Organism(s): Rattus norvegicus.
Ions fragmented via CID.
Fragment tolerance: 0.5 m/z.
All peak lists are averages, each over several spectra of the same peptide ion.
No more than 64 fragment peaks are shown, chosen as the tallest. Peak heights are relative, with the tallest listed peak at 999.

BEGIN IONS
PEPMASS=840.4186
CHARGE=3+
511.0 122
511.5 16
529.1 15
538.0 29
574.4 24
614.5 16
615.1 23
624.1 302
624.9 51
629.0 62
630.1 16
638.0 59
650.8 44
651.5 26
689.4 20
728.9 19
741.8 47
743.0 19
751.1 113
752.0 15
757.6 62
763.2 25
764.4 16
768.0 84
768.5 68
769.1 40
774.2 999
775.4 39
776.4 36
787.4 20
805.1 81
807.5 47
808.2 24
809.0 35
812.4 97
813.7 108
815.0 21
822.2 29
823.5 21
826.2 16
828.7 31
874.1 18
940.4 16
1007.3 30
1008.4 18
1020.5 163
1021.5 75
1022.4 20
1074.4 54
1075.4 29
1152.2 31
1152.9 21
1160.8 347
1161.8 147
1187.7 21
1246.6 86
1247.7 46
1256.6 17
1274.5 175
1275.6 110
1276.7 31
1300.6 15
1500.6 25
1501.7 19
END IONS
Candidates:
- VTPSQEHLDGPLPEPFSNGEIQK: fairly high
PTMs: none
Calculated monoisotopic mass: 2518.2340 Da
Share of listed intensity explained: 37%
Backbone bonds with an ion: 5 of 22
Source protein: Na(+)/H(+) exchange regulatory cofactor NHE-RF1 (Nherf1, Q9JJ19)
Organism: Rattus norvegicus
Order taken from the database: V1-T2, P3-D9, G10-L12, P13-E14, P15-N18, G19-K23
Assigned peaks:
574.4	y5
774.2	y21 3+
1007.3	b9
1274.5	b12
638.0	b12 2+
1500.6	b14
751.1	b14 2+
1246.6	a12
1008.4	b9 isotope
1275.6	b12 isotope
1501.7	b14 isotope